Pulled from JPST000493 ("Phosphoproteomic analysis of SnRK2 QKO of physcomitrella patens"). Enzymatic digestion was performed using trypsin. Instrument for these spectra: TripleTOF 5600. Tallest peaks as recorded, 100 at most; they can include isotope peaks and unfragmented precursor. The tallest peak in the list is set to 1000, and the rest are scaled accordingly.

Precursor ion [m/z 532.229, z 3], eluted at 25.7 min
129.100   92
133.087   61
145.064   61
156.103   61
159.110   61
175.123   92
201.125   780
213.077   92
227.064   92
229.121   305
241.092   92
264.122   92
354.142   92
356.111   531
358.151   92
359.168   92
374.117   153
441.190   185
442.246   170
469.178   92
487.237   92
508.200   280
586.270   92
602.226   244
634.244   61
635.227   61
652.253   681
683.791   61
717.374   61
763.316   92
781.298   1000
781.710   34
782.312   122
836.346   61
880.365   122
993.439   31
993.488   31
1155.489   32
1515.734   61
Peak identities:
y4: 781.298
y5 +V: 880.365
y6 +I: 993.439
y9^2+ +EED: 683.791
b2 +DI: 229.121
b5 +EED: 602.226
a2: 201.125
int(EED-H2O): 356.111
int(EED): 374.117
First choice: DIEEDIVPTC[+305.0682]R - low
Measured neutral mass: 1593.665 Da